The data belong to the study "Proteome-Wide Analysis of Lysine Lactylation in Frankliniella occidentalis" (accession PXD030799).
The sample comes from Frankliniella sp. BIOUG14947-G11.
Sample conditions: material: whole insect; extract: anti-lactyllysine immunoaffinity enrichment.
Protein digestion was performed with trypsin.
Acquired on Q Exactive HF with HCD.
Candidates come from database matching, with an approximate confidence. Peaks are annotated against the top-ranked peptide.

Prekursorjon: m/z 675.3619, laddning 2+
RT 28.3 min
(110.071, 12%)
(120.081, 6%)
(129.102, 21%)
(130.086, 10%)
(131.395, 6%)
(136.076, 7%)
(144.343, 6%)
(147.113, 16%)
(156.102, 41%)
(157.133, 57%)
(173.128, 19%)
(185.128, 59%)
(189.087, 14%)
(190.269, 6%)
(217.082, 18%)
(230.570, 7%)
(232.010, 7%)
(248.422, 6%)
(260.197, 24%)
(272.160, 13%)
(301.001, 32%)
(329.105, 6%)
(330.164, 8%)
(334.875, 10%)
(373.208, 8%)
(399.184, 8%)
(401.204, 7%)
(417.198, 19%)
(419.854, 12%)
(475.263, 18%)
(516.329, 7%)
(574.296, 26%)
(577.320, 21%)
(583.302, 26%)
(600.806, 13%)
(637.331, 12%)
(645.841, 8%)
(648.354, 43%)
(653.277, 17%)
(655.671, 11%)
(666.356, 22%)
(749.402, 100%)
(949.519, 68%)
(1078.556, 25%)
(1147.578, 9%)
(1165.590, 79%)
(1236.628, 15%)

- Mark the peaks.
  129.10 → y1-H2O
130.09 → y1-NH3
147.11 → y1
157.13 → a2
185.13 → b2
189.09 → int(TS)
217.08 → int(SE)
260.20 → y2
272.16 → b3
330.16 → int(EK(lac))
373.21 → a4
399.18 → int(SEK(lac)-H2O)
401.20 → b4
417.20 → int(SEK(lac))
475.26 → y8 2+
574.30 → y10-H2O 2+
577.32 → y5
583.30 → y10 2+
648.35 → y6
666.36 → precursor-H2O 2+
749.40 → y7
949.52 → y8
1078.56 → y9
1147.58 → y10-H2O
1165.59 → y10
1236.63 → y11

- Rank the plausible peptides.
  LASEK(lac)TATSELK (0.90)

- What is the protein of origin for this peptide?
  Glycine--tRNA ligase (LOC113208071, A0A6J1SHL1, Frankliniella occidentalis), residues 231 to 242.

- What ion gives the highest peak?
  m/z 749.402, ion y7, the last 7 residues (TATSELK), charge 1+.